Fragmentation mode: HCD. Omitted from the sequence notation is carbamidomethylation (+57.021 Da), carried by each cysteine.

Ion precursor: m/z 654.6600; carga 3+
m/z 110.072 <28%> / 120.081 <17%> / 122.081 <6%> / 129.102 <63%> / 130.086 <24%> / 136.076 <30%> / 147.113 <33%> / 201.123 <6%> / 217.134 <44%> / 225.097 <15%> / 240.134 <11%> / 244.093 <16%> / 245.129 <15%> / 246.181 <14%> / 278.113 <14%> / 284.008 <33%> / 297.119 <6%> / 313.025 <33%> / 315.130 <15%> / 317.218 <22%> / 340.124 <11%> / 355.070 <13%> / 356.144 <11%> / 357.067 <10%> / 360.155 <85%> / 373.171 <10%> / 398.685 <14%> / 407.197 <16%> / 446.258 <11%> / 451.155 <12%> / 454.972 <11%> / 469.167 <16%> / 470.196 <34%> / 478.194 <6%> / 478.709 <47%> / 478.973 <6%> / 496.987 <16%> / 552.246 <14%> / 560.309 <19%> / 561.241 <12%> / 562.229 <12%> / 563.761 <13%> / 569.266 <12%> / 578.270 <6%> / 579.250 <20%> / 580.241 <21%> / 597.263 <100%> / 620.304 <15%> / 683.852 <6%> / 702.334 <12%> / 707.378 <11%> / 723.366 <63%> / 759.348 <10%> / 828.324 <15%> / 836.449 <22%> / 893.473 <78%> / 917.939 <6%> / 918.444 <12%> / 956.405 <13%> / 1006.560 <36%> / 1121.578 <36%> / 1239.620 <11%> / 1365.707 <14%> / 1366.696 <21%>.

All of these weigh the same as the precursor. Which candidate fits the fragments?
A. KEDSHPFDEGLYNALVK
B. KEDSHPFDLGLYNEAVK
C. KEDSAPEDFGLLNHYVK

Select B (KEDSHPFDLGLYNEAVK). Matched b and y ions by option: 9 for A, 17 for B and 3 for C.

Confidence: 99%
Annotation:
ion	m/z
immonium H	110.072
immonium F	120.081
y1-18	129.102
y1-17	130.086
immonium Y	136.076
y1	147.113
internal PF-28	217.134
internal SH	225.097
b2-18	240.134
internal NE	244.093
internal PF	245.129
y2	246.181
internal YN	278.113
internal NEA-18	297.119
internal NEA	315.130
y3	317.218
internal DSH	340.124
b3-17	356.144
internal PFD	360.155
b3	373.171
y4	446.258
internal EDSH	469.167
b8-17(2+)	470.196
internal YNEA	478.194
b8(2+)	478.709
y5	560.309
b10(2+)	563.761
a5	569.266
b5-18	579.250
b5-17	580.241
b5	597.263
b11(2+)	620.304
y6	723.366
y7	836.449
y8	893.473
b8	956.405
y9	1006.560
y10	1121.578
y12	1365.707